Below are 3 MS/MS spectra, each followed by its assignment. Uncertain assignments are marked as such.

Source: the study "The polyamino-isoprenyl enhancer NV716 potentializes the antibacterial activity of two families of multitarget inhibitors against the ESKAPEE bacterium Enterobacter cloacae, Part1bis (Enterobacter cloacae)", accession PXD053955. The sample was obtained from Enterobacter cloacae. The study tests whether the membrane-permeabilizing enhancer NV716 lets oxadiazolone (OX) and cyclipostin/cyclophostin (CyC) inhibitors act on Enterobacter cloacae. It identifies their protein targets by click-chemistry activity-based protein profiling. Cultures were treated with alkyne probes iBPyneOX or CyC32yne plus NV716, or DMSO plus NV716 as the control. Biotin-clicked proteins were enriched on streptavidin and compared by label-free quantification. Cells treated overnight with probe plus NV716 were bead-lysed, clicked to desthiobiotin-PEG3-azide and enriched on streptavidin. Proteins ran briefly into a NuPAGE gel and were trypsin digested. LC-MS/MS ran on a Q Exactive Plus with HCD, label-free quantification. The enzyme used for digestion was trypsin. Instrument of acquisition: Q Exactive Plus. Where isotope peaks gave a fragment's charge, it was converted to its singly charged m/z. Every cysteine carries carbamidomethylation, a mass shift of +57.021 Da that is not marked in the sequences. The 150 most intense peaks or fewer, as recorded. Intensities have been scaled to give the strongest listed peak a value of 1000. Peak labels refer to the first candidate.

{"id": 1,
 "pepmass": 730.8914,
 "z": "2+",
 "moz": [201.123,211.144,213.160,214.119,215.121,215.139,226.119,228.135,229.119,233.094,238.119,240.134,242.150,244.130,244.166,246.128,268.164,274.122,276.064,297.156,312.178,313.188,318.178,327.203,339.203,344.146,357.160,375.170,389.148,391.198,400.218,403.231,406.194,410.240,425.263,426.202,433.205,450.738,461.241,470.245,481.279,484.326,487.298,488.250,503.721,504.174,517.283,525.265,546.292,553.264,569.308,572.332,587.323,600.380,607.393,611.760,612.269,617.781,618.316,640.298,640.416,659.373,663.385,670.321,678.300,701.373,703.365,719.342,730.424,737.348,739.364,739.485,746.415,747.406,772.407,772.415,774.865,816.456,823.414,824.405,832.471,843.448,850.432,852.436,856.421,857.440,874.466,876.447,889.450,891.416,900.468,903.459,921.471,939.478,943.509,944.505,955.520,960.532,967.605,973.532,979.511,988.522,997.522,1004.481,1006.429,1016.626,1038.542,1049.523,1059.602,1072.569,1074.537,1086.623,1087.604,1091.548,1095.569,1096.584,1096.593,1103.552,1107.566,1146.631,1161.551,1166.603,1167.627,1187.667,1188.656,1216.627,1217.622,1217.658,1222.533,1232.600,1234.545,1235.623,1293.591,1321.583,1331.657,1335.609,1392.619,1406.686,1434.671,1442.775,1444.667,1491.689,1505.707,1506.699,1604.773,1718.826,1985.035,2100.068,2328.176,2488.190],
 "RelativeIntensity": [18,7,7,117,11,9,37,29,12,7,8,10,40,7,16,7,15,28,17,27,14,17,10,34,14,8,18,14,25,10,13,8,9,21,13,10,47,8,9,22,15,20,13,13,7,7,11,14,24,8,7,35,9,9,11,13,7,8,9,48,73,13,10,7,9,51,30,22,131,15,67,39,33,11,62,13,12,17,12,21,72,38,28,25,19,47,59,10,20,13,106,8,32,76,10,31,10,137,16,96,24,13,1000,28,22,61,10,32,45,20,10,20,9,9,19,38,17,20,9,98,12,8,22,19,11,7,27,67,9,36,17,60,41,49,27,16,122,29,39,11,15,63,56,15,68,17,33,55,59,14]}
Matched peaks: y_3 +GNK = 318.178, y_4 +N(deam) = 433.205, y_5 +L = 546.292, y_6 +L = 659.373, y_7 +S = 746.415, y_8 +Q = 874.466, y_9 +V = 973.532, y_10 +L = 1086.623, y_11 +T = 1187.667, b_3 +AAM = 274.122, b_4 +T = 375.170, b_5 +L = 488.250, b_6 +V = 587.323, y_2-NH3 = 244.130, y_8-NH3 = 857.440, y_9-H2O = 955.520, b_4-H2O = 357.160, b_5-H2O = 470.245, b_6-H2O = 569.308, a_3 = 246.128
Proposed sequence: AAMTLVQSLLN(deam)GNK, likely; or AAMTLVQSLLNGN(deam)K, unlikely
Localization is not certain.

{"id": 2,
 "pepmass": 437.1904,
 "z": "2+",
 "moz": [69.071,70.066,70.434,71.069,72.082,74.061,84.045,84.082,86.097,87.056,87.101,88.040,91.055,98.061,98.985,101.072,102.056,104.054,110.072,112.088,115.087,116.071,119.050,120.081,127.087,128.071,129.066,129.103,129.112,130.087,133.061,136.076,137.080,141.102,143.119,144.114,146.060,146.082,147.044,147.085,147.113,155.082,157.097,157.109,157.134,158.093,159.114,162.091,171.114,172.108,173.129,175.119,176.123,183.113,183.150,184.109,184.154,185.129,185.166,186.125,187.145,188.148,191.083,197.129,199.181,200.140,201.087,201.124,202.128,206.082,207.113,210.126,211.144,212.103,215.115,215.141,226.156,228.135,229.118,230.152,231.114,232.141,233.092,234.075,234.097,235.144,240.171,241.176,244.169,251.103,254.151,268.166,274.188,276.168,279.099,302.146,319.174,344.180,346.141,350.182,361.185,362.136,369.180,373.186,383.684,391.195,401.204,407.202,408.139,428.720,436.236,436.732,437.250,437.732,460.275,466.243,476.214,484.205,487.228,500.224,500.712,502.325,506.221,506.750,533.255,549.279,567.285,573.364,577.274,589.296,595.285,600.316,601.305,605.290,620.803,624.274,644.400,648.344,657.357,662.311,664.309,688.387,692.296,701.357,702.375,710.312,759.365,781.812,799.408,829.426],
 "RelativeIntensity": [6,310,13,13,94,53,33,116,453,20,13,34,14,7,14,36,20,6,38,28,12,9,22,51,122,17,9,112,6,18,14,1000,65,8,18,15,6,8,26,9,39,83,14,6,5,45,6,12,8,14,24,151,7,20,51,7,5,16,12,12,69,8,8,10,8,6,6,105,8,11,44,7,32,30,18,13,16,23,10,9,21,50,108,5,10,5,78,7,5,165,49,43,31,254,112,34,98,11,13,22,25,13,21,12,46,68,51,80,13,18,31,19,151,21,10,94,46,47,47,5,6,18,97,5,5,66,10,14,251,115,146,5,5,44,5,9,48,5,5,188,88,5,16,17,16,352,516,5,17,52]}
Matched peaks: y_1 +R = 175.119, y_2 +G = 232.141, y_3 +S = 319.174, y_4 +F = 466.243, y_5 +T(fo) = 595.285, y_6 +D = 710.312, b_2 +YD = 279.099, b_3 +T(fo) = 408.139, y_1-H2O = 157.109, y_1-NH3 = 158.093, y_2-NH3 = 215.115, y_3-NH3 = 302.146, y_5-H2O = 577.274, y_6-H2O = 692.296, a_2 = 251.103, D immonium = 88.040, R-NH3 immonium = 112.088, F immonium = 120.081, R immonium = 129.112, Y immonium = 136.076, Y immonium iso1 = 137.080, y_1 iso1 = 176.123
Proposed sequence: YDT(fo)FSGR, probable

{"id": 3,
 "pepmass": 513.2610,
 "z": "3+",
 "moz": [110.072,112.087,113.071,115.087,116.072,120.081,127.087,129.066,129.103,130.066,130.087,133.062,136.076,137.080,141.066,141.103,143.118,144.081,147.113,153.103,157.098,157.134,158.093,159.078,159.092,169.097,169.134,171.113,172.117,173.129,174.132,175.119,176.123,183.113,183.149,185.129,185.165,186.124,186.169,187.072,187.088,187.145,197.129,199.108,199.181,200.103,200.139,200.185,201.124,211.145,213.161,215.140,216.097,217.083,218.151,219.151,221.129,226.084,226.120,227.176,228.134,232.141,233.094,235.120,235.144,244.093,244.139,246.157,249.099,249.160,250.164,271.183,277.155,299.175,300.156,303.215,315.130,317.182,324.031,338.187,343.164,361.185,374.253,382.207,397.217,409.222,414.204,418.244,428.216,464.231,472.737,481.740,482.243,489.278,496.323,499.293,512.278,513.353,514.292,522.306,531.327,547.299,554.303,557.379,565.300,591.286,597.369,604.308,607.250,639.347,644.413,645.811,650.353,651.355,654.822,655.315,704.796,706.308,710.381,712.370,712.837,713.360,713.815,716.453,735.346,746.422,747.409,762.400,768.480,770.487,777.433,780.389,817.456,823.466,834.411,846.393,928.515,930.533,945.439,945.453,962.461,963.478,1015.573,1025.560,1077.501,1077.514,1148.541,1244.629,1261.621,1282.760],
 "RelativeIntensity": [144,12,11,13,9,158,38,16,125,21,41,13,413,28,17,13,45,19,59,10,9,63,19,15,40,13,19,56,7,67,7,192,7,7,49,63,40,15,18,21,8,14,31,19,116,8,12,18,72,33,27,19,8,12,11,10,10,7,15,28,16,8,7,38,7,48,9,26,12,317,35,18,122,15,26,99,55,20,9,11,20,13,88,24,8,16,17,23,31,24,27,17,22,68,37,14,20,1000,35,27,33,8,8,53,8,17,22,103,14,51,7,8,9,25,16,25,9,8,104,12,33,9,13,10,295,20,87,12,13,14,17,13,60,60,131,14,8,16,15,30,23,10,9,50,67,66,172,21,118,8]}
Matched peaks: y_1 +K = 147.113, y_2 +R = 303.215, y_3 +A = 374.253, y_4 +D = 489.278, y_5 +D = 604.308, y_6 +M = 735.346, y_7 +V = 834.411, y_8^2 +Q = 481.740, y_9 +D = 1077.501, y_10 +A = 1148.541, y_11 +L = 1261.621, b_2 +IY = 277.155, y_1-H2O = 129.103, y_1-NH3 = 130.087, y_8-NH3 = 945.439, y_8-H2O^2 = 472.737, a_2 = 249.160, internal LA-CO = 157.134, internal AD-CO = 159.078, internal LA = 185.129, internal AD = 187.072, internal QV-CO = 200.139, internal DQ-CO = 216.097, internal QV = 228.134, internal DQ = 244.093, internal LAD = 300.156, internal ADQ = 315.130, internal DQV = 343.164, internal LADQ = 428.216, R-NH3 immonium = 112.087, Y immonium = 136.076, Y immonium iso1 = 137.080, a_2 iso1 = 250.164
Proposed sequence: IYLADQVMDDARK, confident
Specificity: one end was not made by the enzyme